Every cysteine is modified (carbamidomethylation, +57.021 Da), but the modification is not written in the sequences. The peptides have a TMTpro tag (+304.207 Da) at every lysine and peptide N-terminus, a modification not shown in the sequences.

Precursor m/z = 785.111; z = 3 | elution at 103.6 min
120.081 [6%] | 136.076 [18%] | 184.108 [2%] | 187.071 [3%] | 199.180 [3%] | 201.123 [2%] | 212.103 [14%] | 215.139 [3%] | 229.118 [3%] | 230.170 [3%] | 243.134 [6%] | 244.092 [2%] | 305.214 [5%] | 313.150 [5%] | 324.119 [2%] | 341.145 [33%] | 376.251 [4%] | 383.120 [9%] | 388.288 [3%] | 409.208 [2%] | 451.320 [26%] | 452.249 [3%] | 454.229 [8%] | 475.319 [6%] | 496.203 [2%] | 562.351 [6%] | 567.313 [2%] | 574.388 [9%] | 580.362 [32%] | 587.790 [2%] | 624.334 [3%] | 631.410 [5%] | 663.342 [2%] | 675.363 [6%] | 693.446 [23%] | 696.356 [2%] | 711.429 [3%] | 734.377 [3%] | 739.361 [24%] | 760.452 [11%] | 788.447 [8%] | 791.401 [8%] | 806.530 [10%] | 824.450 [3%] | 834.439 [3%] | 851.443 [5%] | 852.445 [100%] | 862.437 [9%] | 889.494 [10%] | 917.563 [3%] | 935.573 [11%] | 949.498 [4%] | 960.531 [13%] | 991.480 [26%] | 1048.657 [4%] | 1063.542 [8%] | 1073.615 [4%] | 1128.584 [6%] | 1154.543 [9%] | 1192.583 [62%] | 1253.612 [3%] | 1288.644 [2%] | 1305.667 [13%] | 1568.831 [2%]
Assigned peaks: 852.45 b5, 1192.58 b8, 341.15 internal PNE, 580.36 y2, 451.32 y1, 739.36 b4, 693.45 y3, 212.10 internal PN, 1305.67 b9, 935.57 y5, 806.53 y4, 454.23 internal LPNE, 1063.54 b7, 788.45 b5-CH4SO, 243.13 internal EL, 1128.58 b8-CH4SO, 675.36 b4-CH4SO, 562.35 y2-H2O, 305.21 intact tag, 1048.66 y6, 949.50 b6, 624.33 b3, 824.45 a5, 834.44 b5-H2O, 215.14 internal EL-CO, 917.56 y5-H2O, 187.07 internal AD, 452.25 b1, 229.12 internal DL, 1288.64 b9-NH3, 696.36 internal PNELIE, 244.09 internal NE, 567.31 internal PNELI, 201.12 internal DL-CO, 184.11 internal PN-CO
Call: M(ox)TADLPNELIELLEK 0.99
Modifications: oxidation on M1; Monoisotopic mass: 2352.3107 Da; Protein's organism: Rattus norvegicus; Peptide ends: one end was not made by the enzyme

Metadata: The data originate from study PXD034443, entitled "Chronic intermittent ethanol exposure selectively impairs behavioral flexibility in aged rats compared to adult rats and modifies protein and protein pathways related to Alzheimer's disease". Sample source (organism): Rattus norvegicus. Recorded for this sample: material: hippocampus; time: young adult (8 weeks old at start); tmt mix: ethanol gavage and water gavage rats; fraction: 24. Proteins were digested with trypsin. Spectra were acquired on Q Exactive HF.